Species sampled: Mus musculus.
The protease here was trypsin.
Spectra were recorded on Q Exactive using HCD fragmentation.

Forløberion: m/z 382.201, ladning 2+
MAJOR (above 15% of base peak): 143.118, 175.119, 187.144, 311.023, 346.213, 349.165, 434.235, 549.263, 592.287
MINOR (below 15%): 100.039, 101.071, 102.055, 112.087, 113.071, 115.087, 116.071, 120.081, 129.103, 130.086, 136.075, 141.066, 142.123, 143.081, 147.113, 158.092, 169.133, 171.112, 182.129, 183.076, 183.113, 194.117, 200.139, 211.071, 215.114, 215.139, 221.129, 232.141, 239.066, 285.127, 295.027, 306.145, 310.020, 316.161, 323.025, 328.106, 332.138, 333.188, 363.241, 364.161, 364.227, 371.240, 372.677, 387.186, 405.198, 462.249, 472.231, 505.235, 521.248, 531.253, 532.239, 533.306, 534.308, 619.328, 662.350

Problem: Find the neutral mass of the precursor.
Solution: 762.387 Da; that is (m/z − 1.00728) times 2.

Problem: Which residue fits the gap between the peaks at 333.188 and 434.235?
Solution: The distance between the peaks is 101.047, which fits the residue mass of threonine (T), 101.048.

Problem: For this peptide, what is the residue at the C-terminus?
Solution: That is arginine (R).

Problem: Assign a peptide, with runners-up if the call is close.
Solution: TLDTTGR
Chance of being right: 99%

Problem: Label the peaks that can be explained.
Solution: Imm-R-NH3 at 112.087 | y1-NH3 at 158.092 | y1 at 175.119 | a2 at 187.144 | y2-NH3 at 215.114 | b2 at 215.139 | y2 at 232.141 | y3-NH3 at 316.161 | y3 at 333.188 | y4 at 434.235 | y5-H2O at 531.253 | y5-NH3 at 532.239 | y5 at 549.263 | y6 at 662.350

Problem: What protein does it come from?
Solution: Carnitine O-palmitoyltransferase 1, liver isoform (Cpt1a, P97742), residues 90 to 96.

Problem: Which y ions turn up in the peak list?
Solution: y1, y2, y3, y4, y5 and y6.

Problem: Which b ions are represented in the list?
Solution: b2.

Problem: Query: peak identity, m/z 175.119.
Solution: m/z 175.119 = y1; the last residue (R), charge 1+.